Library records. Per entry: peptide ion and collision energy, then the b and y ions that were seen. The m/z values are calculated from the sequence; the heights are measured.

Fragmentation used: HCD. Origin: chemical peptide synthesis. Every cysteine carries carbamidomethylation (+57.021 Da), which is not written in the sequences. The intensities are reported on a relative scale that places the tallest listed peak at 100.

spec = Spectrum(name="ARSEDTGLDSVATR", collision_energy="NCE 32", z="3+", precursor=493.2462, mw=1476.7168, x=[158.092, 175.119, 223.640, 276.167, 330.651, 347.204, 359.162, 415.704, 444.220, 446.272, 533.304, 559.247, 648.331, 660.295, 717.316, 761.415, 818.437, 830.400, 945.427, 1032.459], RelativeIntensity=[3, 14, 1, 8, 3, 56, 4, 2, 4, 25, 49, 23, 71, 10, 100, 6, 5, 15, 12, 5], annotation=["b3++", "y1+", "y4++", "y2+", "b6++", "y3+", "b7++", "b8++", "b4+", "y4+", "y5+", "b5+", "y6+", "b6+", "b7+", "y7+", "y8+", "b8+", "b9+", "b10+"])

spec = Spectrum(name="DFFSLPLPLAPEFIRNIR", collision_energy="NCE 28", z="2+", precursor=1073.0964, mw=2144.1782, x=[175.119, 497.203, 663.388, 768.456, 1015.583, 1535.906], RelativeIntensity=[8, 8, 17, 25, 100, 8], annotation=["y1+", "b4+", "y11++", "y13++", "y17++", "y13+"])

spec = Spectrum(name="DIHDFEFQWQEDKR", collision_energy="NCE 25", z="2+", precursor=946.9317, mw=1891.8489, x=[175.119, 303.214, 366.177, 418.241, 481.204, 547.283, 628.273, 675.342, 757.315, 764.347, 832.876, 861.421, 889.418, 904.384, 989.480, 1032.442, 1136.548, 1265.591, 1346.580, 1412.659, 1475.623, 1527.686, 1590.650, 1718.745], RelativeIntensity=[16, 51, 26, 7, 30, 13, 22, 14, 22, 9, 100, 24, 50, 10, 17, 17, 26, 22, 5, 32, 9, 33, 26, 10], annotation=["y1+", "y2+", "b3+", "y3+", "b4+", "y4+", "b5+", "y5+", "b6+", "y11++", "y12++", "y6+", "y13++", "b7+", "y7+", "b8+", "y8+", "y9+", "b10+", "y10+", "b11+", "y11+", "b12+", "b13+"])

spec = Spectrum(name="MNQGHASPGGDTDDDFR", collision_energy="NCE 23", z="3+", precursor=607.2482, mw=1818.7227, x=[175.119, 246.091, 322.187, 363.653, 374.149, 384.662, 412.179, 437.214, 440.690, 469.201, 526.714, 547.723, 552.241, 568.230, 577.238, 591.239, 634.752, 639.267, 667.268, 723.798, 726.299, 749.779, 768.316, 787.827, 844.848, 880.373, 883.343, 937.394, 940.364, 997.386, 1052.421, 1094.438], RelativeIntensity=[3, 13, 31, 10, 2, 21, 6, 6, 9, 6, 25, 100, 19, 8, 19, 17, 4, 7, 44, 14, 55, 14, 29, 29, 44, 7, 12, 7, 13, 18, 11, 12], annotation=["y1+", "b2+", "y2+", "b7++", "b3+", "y6++", "b8++", "y3+", "b9++", "b10++", "b11++", "y10++", "y4+", "b5+", "b12++", "y11++", "b13++", "b6+", "y5+", "y14++", "b7+", "b15++", "y6+", "y15++", "y16++", "b9+", "y7+", "b10+", "y8+", "y9+", "b11+", "y10+"])